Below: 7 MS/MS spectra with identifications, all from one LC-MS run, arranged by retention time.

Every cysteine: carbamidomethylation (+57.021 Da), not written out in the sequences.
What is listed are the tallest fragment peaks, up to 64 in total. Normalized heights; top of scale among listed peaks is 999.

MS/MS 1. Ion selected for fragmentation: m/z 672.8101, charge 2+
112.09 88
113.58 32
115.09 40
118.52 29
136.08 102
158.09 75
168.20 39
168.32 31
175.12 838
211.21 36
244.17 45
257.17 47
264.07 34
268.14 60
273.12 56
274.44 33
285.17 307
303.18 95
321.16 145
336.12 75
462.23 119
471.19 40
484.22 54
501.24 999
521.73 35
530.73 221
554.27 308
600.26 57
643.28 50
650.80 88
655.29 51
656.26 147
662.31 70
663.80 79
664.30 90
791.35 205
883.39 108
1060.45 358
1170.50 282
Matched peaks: y1 +R = 175.12, y4 +TAD = 462.23, y6 +AE = 662.31, y7 +E = 791.35, y10 +PGD = 1060.45, y10 2+ = 530.73, b3 +AGR = 285.17, b6 +PGD = 554.27, b9 +EAE = 883.39, b12 +TAD = 1170.50, y1-NH3 = 158.09, y2-NH3 = 273.12, y10-H2O 2+ = 521.73, y11-NH3 2+ = 600.26, b3-NH3 = 268.14, a3 = 257.17, prec-H2O 2+ = 663.80, prec-NH3 2+ = 664.30, immonium R-NH3 = 112.09
Likeliest peptide: AGRPGDEAETADR
Probability: 0.90
Lower-ranked matches: none
Mods: none
Monoisotopic mass: 1343.6066 Da
Explained intensity: 61%
Cleavages seen: 5 of 12

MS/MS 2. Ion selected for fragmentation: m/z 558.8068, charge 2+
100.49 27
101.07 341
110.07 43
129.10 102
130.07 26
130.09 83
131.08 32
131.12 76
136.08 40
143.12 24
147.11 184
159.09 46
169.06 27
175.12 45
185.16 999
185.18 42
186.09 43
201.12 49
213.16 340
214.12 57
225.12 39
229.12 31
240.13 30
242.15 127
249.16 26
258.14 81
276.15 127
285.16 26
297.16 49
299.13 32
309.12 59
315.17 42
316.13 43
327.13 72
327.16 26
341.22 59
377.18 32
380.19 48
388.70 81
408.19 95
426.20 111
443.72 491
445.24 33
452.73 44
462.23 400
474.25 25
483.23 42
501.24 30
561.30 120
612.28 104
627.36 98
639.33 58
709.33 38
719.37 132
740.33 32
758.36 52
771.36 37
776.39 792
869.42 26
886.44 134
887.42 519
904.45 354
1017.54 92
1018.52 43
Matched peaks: y1 +K = 147.11, y2 +E = 276.15, y3 +W = 462.23, y4 +V = 561.30, y6 +GT = 719.37, y7 +G = 776.39, y7 2+ = 388.70, y8 +Q = 904.45, y8 2+ = 452.73, y9 +L = 1017.54, b2 +VL = 213.16, b3 +Q = 341.22, y1-H2O = 129.10, y1-NH3 = 130.09, y2-H2O = 258.14, y7-NH3 2+ = 380.19, y8-H2O = 886.44, y8-NH3 = 887.42, y8-H2O 2+ = 443.72, a2 = 185.16, internal QG = 186.09, internal TV = 201.12, internal LQ = 242.15, internal GGTV = 315.17, internal WE = 316.13, immonium Q = 101.07, immonium W = 159.09
Likeliest peptide: VLQGGTVWEK
Probability: 0.99
Lower-ranked matches: none
Mods: none
Monoisotopic mass: 1115.5975 Da
Explained intensity: 78%
Cleavages seen: 8 of 9

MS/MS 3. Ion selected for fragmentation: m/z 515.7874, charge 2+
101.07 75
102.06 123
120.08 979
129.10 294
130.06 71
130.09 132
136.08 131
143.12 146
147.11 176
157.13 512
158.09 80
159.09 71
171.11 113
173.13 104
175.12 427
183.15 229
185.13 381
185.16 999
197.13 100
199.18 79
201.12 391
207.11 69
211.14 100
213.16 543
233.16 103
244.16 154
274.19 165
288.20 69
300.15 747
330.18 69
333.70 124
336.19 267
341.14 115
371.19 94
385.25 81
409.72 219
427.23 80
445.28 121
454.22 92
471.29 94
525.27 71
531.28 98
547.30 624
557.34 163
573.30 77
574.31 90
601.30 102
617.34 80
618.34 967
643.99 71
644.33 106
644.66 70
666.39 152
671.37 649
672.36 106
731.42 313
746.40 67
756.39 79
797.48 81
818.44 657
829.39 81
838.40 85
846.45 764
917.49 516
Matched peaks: y1 +R = 175.12, y2 +L = 288.20, y5 +GAM = 547.30, y6 +A = 618.34, y7 +I = 731.42, y8 +D = 846.45, y9 +A = 917.49, b2 +IA = 185.13, b3 +D = 300.15, y1-NH3 = 158.09, a2 = 157.13, internal ADIA = 371.19
Likeliest peptide: IADIAGAMLR
Probability: 0.99
Lower-ranked matches: none
Mods: none
Monoisotopic mass: 1029.5641 Da
Explained intensity: 37%
Cleavages seen: 7 of 9
Another precursor seems to contribute: LVFPENLAK/2 at m/z 515.80, with y1 = 147.11, b2 = 213.16, y4 = 445.28, y5 = 574.31, y6 = 671.37, y7 = 818.44

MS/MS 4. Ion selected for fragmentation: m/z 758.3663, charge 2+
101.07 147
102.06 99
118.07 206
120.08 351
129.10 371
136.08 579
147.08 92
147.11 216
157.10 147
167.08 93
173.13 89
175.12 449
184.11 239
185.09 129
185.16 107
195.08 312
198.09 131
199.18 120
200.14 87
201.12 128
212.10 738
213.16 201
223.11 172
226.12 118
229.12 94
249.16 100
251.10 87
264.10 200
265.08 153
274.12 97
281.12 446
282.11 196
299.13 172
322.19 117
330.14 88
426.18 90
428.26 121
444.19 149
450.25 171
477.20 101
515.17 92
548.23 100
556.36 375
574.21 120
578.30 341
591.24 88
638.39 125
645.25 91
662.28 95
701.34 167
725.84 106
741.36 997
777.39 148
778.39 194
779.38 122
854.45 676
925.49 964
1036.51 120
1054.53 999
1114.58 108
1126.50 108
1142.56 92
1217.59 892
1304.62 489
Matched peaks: y1 +R = 175.12, y2 +F = 322.19, y3 +Q = 450.25, y4 +Q = 578.30, y5 +Y = 741.36, y6 +L = 854.45, y7 +A = 925.49, y8 +E = 1054.53, y9 +Y = 1217.59, y10 +S = 1304.62, y11 2+ +P = 701.34, b2 +NP = 212.10, b3 +S = 299.13, b5 +YE = 591.24, b6 +A = 662.28, y8-H2O = 1036.51, b2-NH3 = 195.08, b3-H2O = 281.12, b3-NH3 = 282.11, b4-H2O = 444.19, b5-NH3 = 574.21, b6-NH3 = 645.25, a2 = 184.11, internal PS-CO = 157.10, internal PS-H2O = 167.08, internal PS = 185.09, internal SY-CO = 223.11, internal SY = 251.10, internal PSYE = 477.20, internal PSYEA = 548.23, immonium Q = 101.07, immonium E = 102.06, immonium F = 120.08, immonium Y = 136.08
Likeliest peptide: NPSYEALYQQFR
Probability: 0.99
Lower-ranked matches: none
Mods: none
Monoisotopic mass: 1514.7154 Da
Explained intensity: 72%
Cleavages seen: 11 of 11

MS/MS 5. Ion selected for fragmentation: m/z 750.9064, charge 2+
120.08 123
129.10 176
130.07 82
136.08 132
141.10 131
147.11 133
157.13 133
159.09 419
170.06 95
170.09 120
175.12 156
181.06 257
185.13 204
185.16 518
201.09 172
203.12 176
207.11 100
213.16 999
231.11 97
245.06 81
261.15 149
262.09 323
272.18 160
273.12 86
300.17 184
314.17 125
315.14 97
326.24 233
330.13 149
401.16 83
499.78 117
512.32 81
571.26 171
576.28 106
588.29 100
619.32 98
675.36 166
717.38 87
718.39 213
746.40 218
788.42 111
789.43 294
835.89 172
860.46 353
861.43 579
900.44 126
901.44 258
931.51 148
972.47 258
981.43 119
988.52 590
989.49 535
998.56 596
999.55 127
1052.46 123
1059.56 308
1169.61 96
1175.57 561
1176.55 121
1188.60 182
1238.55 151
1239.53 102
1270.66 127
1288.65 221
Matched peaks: y1 +K = 147.11, y6 = 675.36, y7 +A = 746.40, y8 +D = 861.43, y9 +Q = 989.49, y10 +W = 1175.57, y10 2+ = 588.29, y11 +L = 1288.65, b2 +VL = 213.16, b3 +L = 326.24, b4 +W = 512.32, y1-H2O = 129.10, y9-NH3 = 972.47, a2 = 185.16, immonium W = 159.09
Likeliest peptide: VLLWQDASAQEIK
Probability: 0.99
Lower-ranked matches: none
Mods: none
Monoisotopic mass: 1499.7984 Da
Explained intensity: 38%
Cleavages seen: 7 of 12
Another precursor seems to contribute: IAEEAGAAAVMALER/2 at m/z 751.39, with y1 = 175.12, b2 = 185.13, b3 = 314.17, y5 = 619.32, y6 = 718.39, y7 = 789.43, y8 = 860.46, y10 = 988.52, y11 = 1059.56, y12 = 1188.60

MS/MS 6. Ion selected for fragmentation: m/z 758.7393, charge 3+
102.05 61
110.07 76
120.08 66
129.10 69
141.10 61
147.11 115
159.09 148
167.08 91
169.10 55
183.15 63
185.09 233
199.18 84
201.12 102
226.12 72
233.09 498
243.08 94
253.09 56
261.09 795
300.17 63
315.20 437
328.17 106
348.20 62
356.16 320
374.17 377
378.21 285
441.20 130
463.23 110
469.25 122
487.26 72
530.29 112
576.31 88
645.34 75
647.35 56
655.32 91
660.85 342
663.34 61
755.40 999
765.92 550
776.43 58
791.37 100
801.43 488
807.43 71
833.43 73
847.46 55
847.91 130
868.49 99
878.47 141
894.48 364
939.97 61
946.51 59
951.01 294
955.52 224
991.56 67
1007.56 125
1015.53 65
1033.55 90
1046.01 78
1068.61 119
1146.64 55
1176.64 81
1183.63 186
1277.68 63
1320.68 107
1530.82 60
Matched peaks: y1 +K = 147.11, y3 +PA = 315.20, y5 +SQ = 530.29, y7 +PQ = 755.40, y7 2+ = 378.21, y8 +I = 868.49, y9 +S = 955.52, y10 +I = 1068.61, y11 +D = 1183.63, y12 +H = 1320.68, y12 2+ = 660.85, y14 +PI = 1530.82, y14 2+ = 765.92, y15 2+ +A = 801.43, y16 2+ +W = 894.48, y17 2+ +L = 951.01, y18 2+ +I = 1007.56, b2 +EM = 261.09, b3 +I = 374.17, b4 +L = 487.26, y1-H2O = 129.10, y2-NH3 = 201.12, b2-H2O = 243.08, b3-H2O = 356.16, b4-H2O = 469.25, b5-H2O = 655.32, a1 = 102.05, a2 = 233.09, internal AP-CO = 141.10, internal AP = 169.10, internal PQ = 226.12, internal HD = 253.09, internal LW = 300.17, internal PIH = 348.20, internal PIHD = 463.23, internal PIHDI = 576.31, internal PIHDIS = 663.34, immonium H = 110.07, immonium W = 159.09
Likeliest peptide: EMILWAPIHDISIPQSQPAK
Probability: 0.99
Lower-ranked matches: none
Mods: none
Monoisotopic mass: 2273.1878 Da
Explained intensity: 80%
Cleavages seen: 14 of 19

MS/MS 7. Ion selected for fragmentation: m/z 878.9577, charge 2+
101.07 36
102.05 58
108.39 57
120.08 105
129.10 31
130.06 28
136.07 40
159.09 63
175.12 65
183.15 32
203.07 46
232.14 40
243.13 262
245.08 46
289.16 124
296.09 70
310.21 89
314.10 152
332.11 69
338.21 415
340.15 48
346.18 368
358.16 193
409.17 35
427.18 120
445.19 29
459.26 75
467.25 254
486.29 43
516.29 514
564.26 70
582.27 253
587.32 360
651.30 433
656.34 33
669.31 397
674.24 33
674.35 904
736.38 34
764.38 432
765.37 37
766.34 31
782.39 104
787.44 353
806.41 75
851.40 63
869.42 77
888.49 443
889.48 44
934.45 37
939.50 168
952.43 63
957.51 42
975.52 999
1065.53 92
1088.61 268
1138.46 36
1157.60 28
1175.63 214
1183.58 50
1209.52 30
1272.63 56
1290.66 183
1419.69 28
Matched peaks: y1 +R = 175.12, y2 +G = 232.14, y3 +G = 289.16, y4 +G = 346.18, y5 +L = 459.26, y6 +G = 516.29, y7 +A = 587.32, y8 +S = 674.35, y9 +L = 787.44, y10 +T = 888.49, y11 +S = 975.52, y12 +L = 1088.61, y13 +S = 1175.63, y14 +D = 1290.66, b3 +[-17.0265]-QLL = 338.21, b4 +E = 467.25, b5 +D = 582.27, b6 +S = 669.31, b7 +L = 782.39, b8 +S = 869.42, y8-H2O = 656.34, y11-H2O = 957.51, b5-H2O = 564.26, b6-H2O = 651.30, b7-H2O = 764.38, b8-H2O = 851.40, b10-H2O = 1065.53, a3 = 310.21, internal DS = 203.07, internal LE = 243.13, internal ED = 245.08, internal EDS-H2O = 314.10, internal EDS = 332.11, internal LED-H2O = 340.15, internal LED = 358.16, immonium Q = 101.07, immonium E = 102.05
Likeliest peptide: [-17.0265]-QLLEDSLSTLSAGLGGGR
Probability: 0.99
Lower-ranked matches: none
Mods: cyclisation to pyroglutamate on the N-terminus
Monoisotopic mass: 1755.9003 Da
Explained intensity: 86%
Cleavages seen: 15 of 17

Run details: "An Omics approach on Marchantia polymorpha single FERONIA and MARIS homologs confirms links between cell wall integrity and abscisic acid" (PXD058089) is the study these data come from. The sample comes from Marchantia polymorpha. The sample was digested using trypsin. Instrument: Q Exactive Plus; fragmentation: HCD.